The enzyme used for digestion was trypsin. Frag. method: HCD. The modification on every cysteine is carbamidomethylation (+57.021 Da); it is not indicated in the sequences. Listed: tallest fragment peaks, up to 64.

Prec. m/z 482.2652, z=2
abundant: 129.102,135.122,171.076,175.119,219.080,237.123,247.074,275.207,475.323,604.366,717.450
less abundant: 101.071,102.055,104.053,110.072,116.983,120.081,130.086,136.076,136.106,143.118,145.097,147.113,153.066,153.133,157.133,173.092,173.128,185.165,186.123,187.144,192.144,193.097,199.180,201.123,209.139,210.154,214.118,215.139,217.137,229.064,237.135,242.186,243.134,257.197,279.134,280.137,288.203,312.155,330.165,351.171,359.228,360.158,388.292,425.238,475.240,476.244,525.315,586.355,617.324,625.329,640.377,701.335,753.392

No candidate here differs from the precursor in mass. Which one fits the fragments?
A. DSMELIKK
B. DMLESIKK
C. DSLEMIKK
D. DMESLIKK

Selected: B, DMLESIKK. Matching b and y ions: 3 for A, 9 for B, 3 for C and 6 for D.

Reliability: 99%
Fragment matches: 102.055 -> E immonium, 104.053 -> M immonium, 129.102 -> y1-H2O, 130.086 -> y1-NH3, 147.113 -> y1, 219.080 -> a2, 229.064 -> b2-H2O, 247.074 -> b2, 257.197 -> y2-H2O, 275.207 -> y2, 312.155 -> LES-H2O internal, 330.165 -> LES internal, 359.228 -> y6++, 360.158 -> b3, 388.292 -> y3, 475.323 -> y4, 586.355 -> y5-H2O, 604.366 -> y5, 717.450 -> y6